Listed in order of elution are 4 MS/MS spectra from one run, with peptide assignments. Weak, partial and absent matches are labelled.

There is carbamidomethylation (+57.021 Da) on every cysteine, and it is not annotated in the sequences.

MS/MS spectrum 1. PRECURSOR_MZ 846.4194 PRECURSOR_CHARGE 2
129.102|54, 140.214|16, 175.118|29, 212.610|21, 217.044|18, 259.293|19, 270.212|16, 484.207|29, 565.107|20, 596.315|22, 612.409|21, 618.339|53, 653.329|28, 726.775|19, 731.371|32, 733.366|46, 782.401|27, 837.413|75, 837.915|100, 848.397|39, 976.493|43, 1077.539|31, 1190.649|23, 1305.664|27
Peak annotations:
837.915,precursor-17^2+
837.413,precursor-18^2+
618.339,y5
733.366,y6
976.493,y8
848.397,y7
731.371,y13^2+
1077.539,y9
175.118,y1
484.207,b5-18
653.329,y11^2+
1305.664,y11
Top hit: ETGVDLTKDN[Deamidated]MALQR
ID confidence: firm
Not ruled out: none close
Mods: deamidation on N10; Theoretical neutral mass: 1690.8196 Da; Backbone bonds with an ion: 8 of 14; Precursor neutral mass: 1690.824 Da

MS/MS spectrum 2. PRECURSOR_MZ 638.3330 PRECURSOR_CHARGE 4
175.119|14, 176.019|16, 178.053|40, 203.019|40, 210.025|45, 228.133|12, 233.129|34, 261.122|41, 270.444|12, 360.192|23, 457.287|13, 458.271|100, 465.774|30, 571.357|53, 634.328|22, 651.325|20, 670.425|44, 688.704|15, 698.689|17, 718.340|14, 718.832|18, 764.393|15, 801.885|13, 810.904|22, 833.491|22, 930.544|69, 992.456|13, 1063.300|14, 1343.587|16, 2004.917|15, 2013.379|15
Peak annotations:
458.271,y4
930.544,y8
571.357,y5
670.425,y6
261.122,internal PY
233.129,internal PY-28
465.774,y8^2+
360.192,internal PYV
810.904,b15^2+
833.491,y7
764.393,y21^3+
718.340,b13^2+
175.119,y1
801.885,b15-18^2+
228.133,internal NL
Top hit: KMNLGVGAYRDDN[Deamidated]GKPYVLPSVR
ID confidence: fair
Not ruled out: KMN[Deamidated]LGVGAYRDDNGKPYVLPSVR, speculative
Positional isomers that this scan does not fully resolve.
Precursor neutral mass: 2549.303 Da

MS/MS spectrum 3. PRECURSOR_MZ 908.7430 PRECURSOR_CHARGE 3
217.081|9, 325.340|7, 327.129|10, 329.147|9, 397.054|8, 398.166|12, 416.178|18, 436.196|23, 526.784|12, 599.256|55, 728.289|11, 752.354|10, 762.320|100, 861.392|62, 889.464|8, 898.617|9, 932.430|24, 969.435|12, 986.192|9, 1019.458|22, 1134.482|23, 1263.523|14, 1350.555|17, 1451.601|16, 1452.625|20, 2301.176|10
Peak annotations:
762.320,y5
861.392,y6
599.256,y4
932.430,y7
1134.482,y9
436.196,y3
1019.458,y8
416.178,b5-18
1350.555,y11
1451.601,y12
1263.523,y10
217.081,internal SE
Top hit: SSSTAYM[Oxidation]QLSSLTSEDSAVYYCTR isolated at M+1
ID confidence: good
Not ruled out: none close
Mods: oxidation on M7; Theoretical neutral mass: 2722.1738 Da; Backbone bonds with an ion: 10 of 23; Precursor neutral mass: 2723.207 Da (M+1 peak)

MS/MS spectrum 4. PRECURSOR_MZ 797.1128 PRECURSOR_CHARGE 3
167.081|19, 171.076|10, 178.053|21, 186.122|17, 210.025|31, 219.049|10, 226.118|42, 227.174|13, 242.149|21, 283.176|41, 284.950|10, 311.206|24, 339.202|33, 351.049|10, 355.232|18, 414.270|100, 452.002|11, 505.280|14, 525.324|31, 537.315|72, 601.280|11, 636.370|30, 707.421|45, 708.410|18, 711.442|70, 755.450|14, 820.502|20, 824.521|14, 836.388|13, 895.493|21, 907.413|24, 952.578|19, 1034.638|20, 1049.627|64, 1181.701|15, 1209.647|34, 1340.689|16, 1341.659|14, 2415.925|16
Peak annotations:
414.270,y4
711.442,y7
1049.627,y11
226.118,internal PGA
283.176,internal PGK
1209.647,b13
339.202,internal PGAL
525.324,y11^2+
895.493,b9
242.149,b2
952.578,y10
355.232,b3
1340.689,b14
824.521,y8
Top hit: QILLGPN[Deamidated]TGLSGGMPGALPSLPGKI
ID confidence: fair
Not ruled out: none close
Precursor neutral mass: 2388.317 Da

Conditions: Organisms in this study: Homo sapiens and Mus musculus. enzyme=trypsin. The mass spectrometer was Q Exactive.